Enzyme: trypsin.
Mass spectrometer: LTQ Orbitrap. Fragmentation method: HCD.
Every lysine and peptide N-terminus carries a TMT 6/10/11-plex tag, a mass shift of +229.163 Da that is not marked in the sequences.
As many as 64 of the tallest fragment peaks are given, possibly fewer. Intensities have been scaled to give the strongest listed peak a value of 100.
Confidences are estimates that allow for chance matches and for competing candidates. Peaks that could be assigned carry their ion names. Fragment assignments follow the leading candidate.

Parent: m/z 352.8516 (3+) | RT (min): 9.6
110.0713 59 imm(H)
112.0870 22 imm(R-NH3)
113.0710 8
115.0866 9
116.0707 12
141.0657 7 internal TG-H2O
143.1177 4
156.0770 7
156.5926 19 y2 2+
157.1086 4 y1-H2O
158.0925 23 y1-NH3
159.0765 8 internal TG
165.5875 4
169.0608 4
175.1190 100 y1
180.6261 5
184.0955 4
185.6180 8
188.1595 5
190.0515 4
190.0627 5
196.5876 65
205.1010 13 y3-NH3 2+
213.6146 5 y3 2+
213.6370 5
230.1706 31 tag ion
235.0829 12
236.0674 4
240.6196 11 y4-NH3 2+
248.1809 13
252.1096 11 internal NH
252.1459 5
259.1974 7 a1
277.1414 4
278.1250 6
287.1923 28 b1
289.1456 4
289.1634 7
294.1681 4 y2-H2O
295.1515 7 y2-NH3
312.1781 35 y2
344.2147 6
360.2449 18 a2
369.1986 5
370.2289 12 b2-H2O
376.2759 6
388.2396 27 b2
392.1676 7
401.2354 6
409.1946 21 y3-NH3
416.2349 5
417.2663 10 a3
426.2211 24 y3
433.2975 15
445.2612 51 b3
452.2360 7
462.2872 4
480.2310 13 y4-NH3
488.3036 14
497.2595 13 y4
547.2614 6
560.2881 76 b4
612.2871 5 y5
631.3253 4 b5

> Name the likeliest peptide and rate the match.
GTGDANHR
Posterior probability: 99%

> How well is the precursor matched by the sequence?
The expected m/z is 352.8510, making the error +1.8 ppm.

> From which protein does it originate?
Putative RNA-binding protein 15B (RBM15B, Q8NDT2), residues 72 to 79.

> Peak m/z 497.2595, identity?
You are looking at y4 at m/z 497.2595, which corresponds to the last 4 residues (ANHR), charge 1+.